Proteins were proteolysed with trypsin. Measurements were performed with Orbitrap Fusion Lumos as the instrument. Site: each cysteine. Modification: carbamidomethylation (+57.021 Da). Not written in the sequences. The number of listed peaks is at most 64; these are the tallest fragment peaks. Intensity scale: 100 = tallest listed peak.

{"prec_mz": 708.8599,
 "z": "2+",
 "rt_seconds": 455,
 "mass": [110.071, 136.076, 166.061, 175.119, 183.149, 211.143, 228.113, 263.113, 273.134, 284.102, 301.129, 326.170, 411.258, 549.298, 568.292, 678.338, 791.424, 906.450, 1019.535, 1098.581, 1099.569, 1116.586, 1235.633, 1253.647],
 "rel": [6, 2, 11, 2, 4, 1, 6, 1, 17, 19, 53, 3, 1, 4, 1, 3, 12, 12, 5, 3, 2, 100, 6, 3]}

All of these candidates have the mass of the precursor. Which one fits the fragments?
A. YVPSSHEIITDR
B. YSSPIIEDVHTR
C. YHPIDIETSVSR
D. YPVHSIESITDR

Select C (YHPIDIETSVSR).

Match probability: 0.99
Peaks accounted for: 110.07 (imm H) | 136.08 (imm Y) | 175.12 (y1) | 183.15 (internal PI-CO) | 211.14 (internal PI) | 273.13 (a2) | 301.13 (b2) | 326.17 (internal PID) | 549.30 (y5) | 568.29 (internal PIDIE) | 678.34 (y6) | 791.42 (y7) | 906.45 (y8) | 1019.54 (y9) | 1098.58 (y10-H2O) | 1099.57 (y10-NH3) | 1116.59 (y10) | 1235.63 (y11-H2O) | 1253.65 (y11)